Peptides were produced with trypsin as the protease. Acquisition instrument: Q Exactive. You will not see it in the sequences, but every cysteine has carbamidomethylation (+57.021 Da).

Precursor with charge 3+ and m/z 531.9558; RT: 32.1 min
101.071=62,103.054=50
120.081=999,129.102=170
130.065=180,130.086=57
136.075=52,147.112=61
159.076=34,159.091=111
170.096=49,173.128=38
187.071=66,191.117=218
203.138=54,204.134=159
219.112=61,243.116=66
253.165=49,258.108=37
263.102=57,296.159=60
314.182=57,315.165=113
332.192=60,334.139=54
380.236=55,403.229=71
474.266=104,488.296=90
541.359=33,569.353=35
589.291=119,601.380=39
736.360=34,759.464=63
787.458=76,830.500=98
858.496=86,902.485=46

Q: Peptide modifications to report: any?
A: None.

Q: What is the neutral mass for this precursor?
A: 1592.846 Da, i.e. (m/z − 1.00728) × 3.

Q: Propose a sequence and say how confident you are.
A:
- AFIRLWAFDAAQGK - almost certain

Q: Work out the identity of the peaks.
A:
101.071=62 immonium Q,103.054=50 unknown
120.081=999 immonium F,129.102=170 y1-H2O
130.065=180 unknown,130.086=57 y1-NH3
136.075=52 unknown,147.112=61 y1
159.076=34 int(DA-CO),159.091=111 immonium W
170.096=49 unknown,173.128=38 unknown
187.071=66 int(DA),191.117=218 a2
203.138=54 unknown,204.134=159 y2
219.112=61 b2,243.116=66 unknown
253.165=49 unknown,258.108=37 int(DAA)
263.102=57 int(FD),296.159=60 unknown
314.182=57 b3-H2O,315.165=113 y3-NH3
332.192=60 b3,334.139=54 int(AFD)
380.236=55 unknown,403.229=71 y4
474.266=104 y5,488.296=90 b4
541.359=33 unknown,569.353=35 int(IRLW)
589.291=119 y6,601.380=39 b5
736.360=34 y7,759.464=63 a6
787.458=76 b6,830.500=98 a7
858.496=86 b7,902.485=46 unknown

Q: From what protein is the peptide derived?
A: Inter-alpha-trypsin inhibitor (P04365), residues 74 to 87; it is shared, with other genes numbering 1.

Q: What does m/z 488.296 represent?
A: At m/z 488.296: b4, corresponding to the first 4 residues (AFIR), charge 1+.

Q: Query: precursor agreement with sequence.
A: The calculated m/z is 531.9561, so the error is -0.5 ppm.